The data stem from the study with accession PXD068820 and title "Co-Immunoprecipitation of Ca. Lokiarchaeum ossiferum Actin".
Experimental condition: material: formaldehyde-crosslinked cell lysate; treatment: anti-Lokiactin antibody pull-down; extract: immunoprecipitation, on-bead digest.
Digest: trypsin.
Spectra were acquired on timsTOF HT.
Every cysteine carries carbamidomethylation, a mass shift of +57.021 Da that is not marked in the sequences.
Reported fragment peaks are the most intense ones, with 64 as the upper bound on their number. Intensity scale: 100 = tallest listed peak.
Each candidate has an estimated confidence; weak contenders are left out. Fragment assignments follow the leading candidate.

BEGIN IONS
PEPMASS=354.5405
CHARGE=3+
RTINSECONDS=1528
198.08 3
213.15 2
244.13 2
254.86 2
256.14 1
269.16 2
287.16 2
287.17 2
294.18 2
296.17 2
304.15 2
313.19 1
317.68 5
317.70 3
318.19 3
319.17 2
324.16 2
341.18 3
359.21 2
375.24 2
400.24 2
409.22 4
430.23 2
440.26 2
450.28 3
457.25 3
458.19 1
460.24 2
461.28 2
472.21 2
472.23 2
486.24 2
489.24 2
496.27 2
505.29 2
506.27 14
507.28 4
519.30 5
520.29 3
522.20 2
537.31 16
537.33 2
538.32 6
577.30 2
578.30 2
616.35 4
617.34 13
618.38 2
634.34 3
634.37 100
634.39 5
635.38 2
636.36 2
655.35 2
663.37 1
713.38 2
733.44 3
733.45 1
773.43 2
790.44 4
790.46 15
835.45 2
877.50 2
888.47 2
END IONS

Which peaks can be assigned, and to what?
- y2, 294.18
- y3, 450.28
- y4, 537.31
- y4^2, 269.16
- y5, 634.37
- y5^2, 317.68
- y6, 733.44
- y7, 790.46
- y8, 877.50
- y4-H2O, 519.30
- y4-NH3, 520.29
- y5-H2O, 616.35
- y5-NH3, 617.34
- y7-NH3, 773.43
- internal-SGVP, 341.18

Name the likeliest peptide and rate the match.
LASGVPSRFK [99%]